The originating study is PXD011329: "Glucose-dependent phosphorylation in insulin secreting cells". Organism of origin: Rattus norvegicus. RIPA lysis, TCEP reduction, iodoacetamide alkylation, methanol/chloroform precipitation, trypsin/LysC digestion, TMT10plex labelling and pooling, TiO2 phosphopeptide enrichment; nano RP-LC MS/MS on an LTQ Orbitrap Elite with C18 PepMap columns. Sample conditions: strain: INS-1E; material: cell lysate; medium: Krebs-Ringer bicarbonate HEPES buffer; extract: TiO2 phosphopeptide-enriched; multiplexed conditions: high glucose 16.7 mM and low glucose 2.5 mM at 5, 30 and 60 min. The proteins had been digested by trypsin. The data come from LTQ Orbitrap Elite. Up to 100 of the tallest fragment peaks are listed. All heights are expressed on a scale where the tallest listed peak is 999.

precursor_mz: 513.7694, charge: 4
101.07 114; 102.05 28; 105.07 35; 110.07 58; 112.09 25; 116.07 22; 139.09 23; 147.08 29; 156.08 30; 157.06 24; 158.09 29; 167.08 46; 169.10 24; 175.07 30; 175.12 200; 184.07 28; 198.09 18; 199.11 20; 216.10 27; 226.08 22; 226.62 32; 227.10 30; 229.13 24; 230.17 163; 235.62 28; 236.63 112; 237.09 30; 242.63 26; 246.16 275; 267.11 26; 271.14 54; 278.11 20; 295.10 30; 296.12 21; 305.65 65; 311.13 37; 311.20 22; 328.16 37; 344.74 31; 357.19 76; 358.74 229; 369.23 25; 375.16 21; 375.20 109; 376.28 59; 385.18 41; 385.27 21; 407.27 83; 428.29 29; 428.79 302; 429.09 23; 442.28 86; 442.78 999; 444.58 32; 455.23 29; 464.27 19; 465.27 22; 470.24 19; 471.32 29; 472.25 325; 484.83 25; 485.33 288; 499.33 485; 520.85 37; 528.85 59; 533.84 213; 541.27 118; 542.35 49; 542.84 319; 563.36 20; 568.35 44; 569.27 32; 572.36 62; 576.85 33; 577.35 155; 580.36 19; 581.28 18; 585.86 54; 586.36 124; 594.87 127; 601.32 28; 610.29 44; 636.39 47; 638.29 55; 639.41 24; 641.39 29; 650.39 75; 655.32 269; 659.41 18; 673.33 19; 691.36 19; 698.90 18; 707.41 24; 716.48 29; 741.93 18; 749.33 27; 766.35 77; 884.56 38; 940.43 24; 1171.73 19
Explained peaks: 175.12 [y1 +R], 246.16 [y2 +A], 375.20 [y3 +E], 472.25 [y4 +P], 236.63 [y4^2+], 716.48 [b2 +[+229.1629]-K[+229.1629]E], 358.74 [b2^2+], 407.27 [b3^2+ +P], 884.56 [b4 +A], 442.78 [b4^2+], 499.33 [b5^2+ +I], 542.84 [b6^2+ +S], 586.36 [b7^2+ +S], 650.39 [b8^2+ +Q], 707.41 [b9^2+ +N], 158.09 [y1-NH3], 229.13 [y2-NH3], 357.19 [y3-H2O], 455.23 [y4-NH3], 541.27 [y5-H3PO4], 271.14 [y5-H3PO4^2+], 655.32 [y6-H3PO4], 328.16 [y6-H3PO4^2+], 533.84 [b6-H2O^2+], 577.35 [b7-H2O^2+], 641.39 [b8-H2O^2+], 741.93 [b10-H3PO4^2+], 147.08 [int. SS-CO], 157.06 [int. SS-H2O], 169.10 [int. PA], 175.07 [int. SS], 198.09 [int. SQ-H2O], 199.11 [int. EP-CO], 216.10 [int. SQ], 227.10 [int. EP], 101.07 [immonium Q], 102.05 [immonium E], 112.09 [immonium R-NH3], 230.17 [cleaved tag]
Leading candidate: [+229.1629]-K[+229.1629]EPAISSQNS[+79.9663]PEAR
Probability: 99%
Modifications: a TMT 6/10/11-plex tag on the N-terminus, a TMT 6/10/11-plex tag on K1 and phosphorylation on S10 | Formula: C78[13C]8H145N22[15N]2O31P | Precursor mass error: +1.5 ppm | Explained intensity: 65% | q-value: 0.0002 | Source protein: Transcription elongation factor A protein 1 (Tcea1, Q4KLL0) | Protein positions: 91-104 | Residues whose order the peaks leave open: K1-E2